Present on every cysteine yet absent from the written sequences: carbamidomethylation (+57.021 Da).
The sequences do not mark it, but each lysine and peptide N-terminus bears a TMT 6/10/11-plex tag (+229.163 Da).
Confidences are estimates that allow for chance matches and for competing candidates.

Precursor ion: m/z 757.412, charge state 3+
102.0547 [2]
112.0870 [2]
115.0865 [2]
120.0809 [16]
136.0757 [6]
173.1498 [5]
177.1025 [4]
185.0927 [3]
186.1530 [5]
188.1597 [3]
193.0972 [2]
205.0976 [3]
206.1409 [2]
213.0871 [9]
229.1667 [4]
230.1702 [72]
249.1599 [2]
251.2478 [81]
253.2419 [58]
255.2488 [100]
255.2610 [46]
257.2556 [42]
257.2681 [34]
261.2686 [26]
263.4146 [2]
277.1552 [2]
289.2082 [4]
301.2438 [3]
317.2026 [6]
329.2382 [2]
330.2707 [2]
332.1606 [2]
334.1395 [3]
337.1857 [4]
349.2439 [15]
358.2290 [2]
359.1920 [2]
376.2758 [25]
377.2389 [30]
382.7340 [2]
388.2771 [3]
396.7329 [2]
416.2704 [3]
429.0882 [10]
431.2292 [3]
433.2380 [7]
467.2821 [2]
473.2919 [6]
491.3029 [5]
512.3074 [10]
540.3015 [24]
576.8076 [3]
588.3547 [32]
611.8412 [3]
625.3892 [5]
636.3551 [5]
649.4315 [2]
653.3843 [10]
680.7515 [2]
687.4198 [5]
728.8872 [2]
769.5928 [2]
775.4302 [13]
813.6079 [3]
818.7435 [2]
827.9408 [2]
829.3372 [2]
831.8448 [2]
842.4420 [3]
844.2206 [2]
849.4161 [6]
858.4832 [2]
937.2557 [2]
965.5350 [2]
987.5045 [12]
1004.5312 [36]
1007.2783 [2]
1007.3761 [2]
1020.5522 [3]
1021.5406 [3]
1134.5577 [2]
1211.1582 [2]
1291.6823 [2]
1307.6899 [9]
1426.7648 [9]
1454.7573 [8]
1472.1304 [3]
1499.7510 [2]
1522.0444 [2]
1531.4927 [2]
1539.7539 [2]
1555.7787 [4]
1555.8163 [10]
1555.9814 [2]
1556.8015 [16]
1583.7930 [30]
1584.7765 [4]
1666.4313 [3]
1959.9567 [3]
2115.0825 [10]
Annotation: 376.2758 (y1 +K); 491.3029 (y2 +D); 588.3547 (y3 +P); 687.4198 (y4 +V); 1020.5522 (y7 +GFE); 317.2026 (b1 +S); 416.2704 (b2 +V); 473.2919 (b3 +G); 636.3551 (b4 +Y); 396.7329 (b5²⁺ +R); 1004.5312 (b7 +PD); 1307.6899 (b10 +FVG); 1454.7573 (b11 +F); 1583.7930 (b12 +E); 775.4302 (b5-NH3); 987.5045 (b7-NH3); 289.2082 (a1); 388.2771 (a2); 1426.7648 (a11); 1555.8163 (a12); 334.1395 (internal-GFE); 102.0547 (Imm-E); 112.0870 (Imm-R-NH3); 120.0809 (Imm-F); 136.0757 (Imm-Y); 230.1702 (cleaved tag)
Peptide candidates: {"SVGYRPDFVGFEVPDK": "confident, 99%"}
PTMs: only the fixed ones | Formula: C100[13C]8H162N22[15N]2O29 | Calculated mass: 2269.2149 Da | Bond coverage: 13 of 15 | From protein: Hypoxanthine phosphoribosyltransferase (A0A3Q2G286) | Organism: Cyprinodon variegatus | Neutral mass: 2269.214 Da

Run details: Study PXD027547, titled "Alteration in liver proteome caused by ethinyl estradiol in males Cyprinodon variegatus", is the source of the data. The sample was prepared from Cyprinodon variegatus. The study asks how the synthetic estrogen ethinyl estradiol changes the liver proteome of adult male sheepshead minnow. Fish were exposed to 100 ng/L ethinyl estradiol or a DMSO solvent control for 7 days. Five pools per treatment, each of three fish, were labelled in one TMT10-plex set and split into 8 fractions. Experimental condition: run type: fraction series; material: liver; sex: male; TMT mix: 5 ethinyl estradiol 100 ng/L pools and 5 solvent control (DMSO) pools; time: 7 days exposure. enzyme=trypsin. The spectra were recorded on LTQ Orbitrap Elite.